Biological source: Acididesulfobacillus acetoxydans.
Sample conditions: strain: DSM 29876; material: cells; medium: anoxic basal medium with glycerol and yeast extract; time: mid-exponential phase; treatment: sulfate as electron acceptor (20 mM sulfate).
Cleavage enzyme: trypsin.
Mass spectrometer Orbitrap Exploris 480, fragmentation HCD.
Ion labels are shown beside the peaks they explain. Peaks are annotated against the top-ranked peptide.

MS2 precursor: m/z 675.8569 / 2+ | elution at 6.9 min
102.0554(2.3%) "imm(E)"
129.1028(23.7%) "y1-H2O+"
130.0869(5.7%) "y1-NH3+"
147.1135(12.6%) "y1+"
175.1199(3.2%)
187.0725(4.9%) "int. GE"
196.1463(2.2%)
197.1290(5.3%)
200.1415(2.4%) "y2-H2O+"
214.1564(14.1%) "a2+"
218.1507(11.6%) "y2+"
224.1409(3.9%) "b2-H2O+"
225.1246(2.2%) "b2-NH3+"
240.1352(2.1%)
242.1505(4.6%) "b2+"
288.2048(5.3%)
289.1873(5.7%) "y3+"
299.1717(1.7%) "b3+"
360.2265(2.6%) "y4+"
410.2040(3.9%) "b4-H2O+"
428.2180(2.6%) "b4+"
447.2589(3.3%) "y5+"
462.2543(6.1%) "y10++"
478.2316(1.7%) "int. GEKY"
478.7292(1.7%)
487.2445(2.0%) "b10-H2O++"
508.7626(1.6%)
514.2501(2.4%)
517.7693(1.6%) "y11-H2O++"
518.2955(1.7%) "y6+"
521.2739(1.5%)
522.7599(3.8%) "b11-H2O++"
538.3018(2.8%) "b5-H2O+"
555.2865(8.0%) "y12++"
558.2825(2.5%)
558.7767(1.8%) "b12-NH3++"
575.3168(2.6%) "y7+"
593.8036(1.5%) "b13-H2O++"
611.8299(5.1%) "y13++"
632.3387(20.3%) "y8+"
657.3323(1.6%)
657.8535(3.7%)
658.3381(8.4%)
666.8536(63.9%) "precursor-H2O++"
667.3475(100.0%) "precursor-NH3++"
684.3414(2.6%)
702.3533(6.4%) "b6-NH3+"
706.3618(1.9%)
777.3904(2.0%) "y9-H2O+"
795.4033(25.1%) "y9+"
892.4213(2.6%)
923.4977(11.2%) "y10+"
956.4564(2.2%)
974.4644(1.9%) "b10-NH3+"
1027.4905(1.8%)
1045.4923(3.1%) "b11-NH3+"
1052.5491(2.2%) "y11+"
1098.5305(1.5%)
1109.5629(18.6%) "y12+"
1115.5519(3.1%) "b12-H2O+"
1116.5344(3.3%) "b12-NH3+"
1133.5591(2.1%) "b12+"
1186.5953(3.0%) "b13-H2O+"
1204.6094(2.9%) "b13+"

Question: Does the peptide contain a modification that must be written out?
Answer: No, nothing to report.

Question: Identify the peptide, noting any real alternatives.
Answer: QLGEKYGGASAAAK
ID confidence: almost certain
Close rivals: none found

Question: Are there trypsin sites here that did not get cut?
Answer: Yes; the enzyme missed 1, after K5.